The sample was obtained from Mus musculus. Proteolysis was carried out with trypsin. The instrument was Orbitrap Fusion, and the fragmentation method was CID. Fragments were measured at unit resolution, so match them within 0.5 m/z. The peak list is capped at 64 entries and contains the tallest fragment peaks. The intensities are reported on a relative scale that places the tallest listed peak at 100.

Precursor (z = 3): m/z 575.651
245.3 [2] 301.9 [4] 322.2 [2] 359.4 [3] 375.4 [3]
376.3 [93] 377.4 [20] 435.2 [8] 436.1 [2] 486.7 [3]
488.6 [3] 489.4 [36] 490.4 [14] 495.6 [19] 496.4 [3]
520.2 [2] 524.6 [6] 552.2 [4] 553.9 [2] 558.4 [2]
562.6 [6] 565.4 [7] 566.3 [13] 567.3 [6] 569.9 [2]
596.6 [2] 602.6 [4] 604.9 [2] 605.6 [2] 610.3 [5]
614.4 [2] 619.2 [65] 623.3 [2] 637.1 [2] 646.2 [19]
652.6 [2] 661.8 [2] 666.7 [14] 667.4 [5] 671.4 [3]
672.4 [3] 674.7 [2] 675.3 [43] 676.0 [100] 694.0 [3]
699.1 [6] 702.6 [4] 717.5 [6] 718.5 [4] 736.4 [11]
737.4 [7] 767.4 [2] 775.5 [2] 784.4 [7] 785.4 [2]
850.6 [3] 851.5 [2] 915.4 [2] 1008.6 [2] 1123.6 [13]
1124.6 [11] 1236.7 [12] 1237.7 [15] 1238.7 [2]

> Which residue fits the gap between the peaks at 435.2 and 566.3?
Observed 131.1, residue mass 131.0, matched to methionine (M).

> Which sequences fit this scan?
1. SAYLMGLNSADLLK[+229.1629] | firm, 99%

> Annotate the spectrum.
ion	m/z
y3 2+	301.9
b3	322.2
y1	376.3
y1 isotope	377.4
b4	435.2
b4 isotope	436.1
y2	489.4
y2 isotope	490.4
y7 2+	495.6
b5	566.3
b5 isotope	567.3
y3	602.6
b12 2+	619.2
b6	623.3
y10 2+	646.2
b13-H2O 2+	666.7
b13 2+	675.3
y11 2+	702.6
y4	717.5
b7	736.4
b7 isotope	737.4
b10	1008.6
b11	1123.6
b11 isotope	1124.6
b12	1236.7

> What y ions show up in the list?
y1, y2, y3, y4, y7, y10 and y11.

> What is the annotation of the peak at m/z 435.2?
The annotation at m/z 435.2 is b4, which stands for the first 4 residues (SAYL), charge 1+.

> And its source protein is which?
Myosin-6 (Myh6, Q02566), residues 385 to 398; it is shared, with other genes numbering 1.